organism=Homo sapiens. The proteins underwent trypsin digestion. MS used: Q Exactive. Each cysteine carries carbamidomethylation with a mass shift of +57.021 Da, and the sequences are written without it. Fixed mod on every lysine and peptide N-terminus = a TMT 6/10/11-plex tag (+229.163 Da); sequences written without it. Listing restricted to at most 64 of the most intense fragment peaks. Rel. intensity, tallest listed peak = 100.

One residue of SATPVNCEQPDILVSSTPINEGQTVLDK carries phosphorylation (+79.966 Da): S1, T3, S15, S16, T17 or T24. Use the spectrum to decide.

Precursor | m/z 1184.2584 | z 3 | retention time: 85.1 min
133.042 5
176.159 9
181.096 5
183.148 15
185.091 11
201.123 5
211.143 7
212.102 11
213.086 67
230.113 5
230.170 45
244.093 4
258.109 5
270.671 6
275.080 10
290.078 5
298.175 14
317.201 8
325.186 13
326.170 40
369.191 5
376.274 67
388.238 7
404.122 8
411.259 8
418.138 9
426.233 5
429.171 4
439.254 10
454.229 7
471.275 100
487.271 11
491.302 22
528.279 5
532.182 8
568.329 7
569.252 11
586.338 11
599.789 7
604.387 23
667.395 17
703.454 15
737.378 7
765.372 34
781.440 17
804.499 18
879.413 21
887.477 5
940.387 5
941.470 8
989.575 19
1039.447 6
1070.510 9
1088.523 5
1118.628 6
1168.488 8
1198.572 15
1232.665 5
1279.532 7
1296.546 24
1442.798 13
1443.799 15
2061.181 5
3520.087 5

Modification site T3, peptide SAT(+79.97)PVNCEQPDILVSSTPINEGQTVLDK. Fits T3, not S1: b(1) at 317.201 and b(2) at 388.238. Looking at b(5) at 765.372, b(6) at 879.413 and b(9) at 1296.546, the match is with T3, not with S15. Supporting ion data: b(5) at 765.372, b(6) at 879.413 and b(9) at 1296.546. Fit: T3, not S16.

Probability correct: 0.99
Fragment matches: 376.274 (y(1)) | 491.302 (y(2)) | 604.387 (y(3)) | 703.454 (y(4)) | 804.499 (y(5)) | 989.575 (y(7)) | 1118.628 (y(8)) | 1232.665 (y(9)) | 1442.798 (y(11)) | 317.201 (b(1)) | 388.238 (b(2)) | 569.252 (b(3)) | 765.372 (b(5)) | 879.413 (b(6)) | 1039.447 (b(7)) | 1168.488 (b(8)) | 1296.546 (b(9)) | 471.275 (b(3)-H3PO4) | 568.329 (b(4)-H3PO4) | 667.395 (b(5)-H3PO4) | 781.440 (b(6)-H3PO4) | 941.470 (b(7)-H3PO4) | 1070.510 (b(8)-H3PO4) | 1198.572 (b(9)-H3PO4) | 737.378 (a(5)) | 183.148 (internal PI-CO) | 185.091 (internal PD-CO) | 201.123 (internal TV) | 211.143 (internal PI) | 212.102 (internal QT-H2O) | 213.086 (internal PD) | 230.113 (internal QT) | 244.093 (internal NE) | 258.109 (internal EQ) | 275.080 (internal NC) | 290.078 (internal CE) | 325.186 (internal PIN) | 326.170 (internal PDI) | 404.122 (internal NCE) | 418.138 (internal CEQ) | 426.233 (internal TPIN) | 429.171 (internal NEGQ) | 439.254 (internal PDIL) | 454.229 (internal QPDI) | 532.182 (internal NCEQ) | 133.042 (imm. C(cam)) | 230.170 (whole tag) | 1443.799 (y(11) isotope)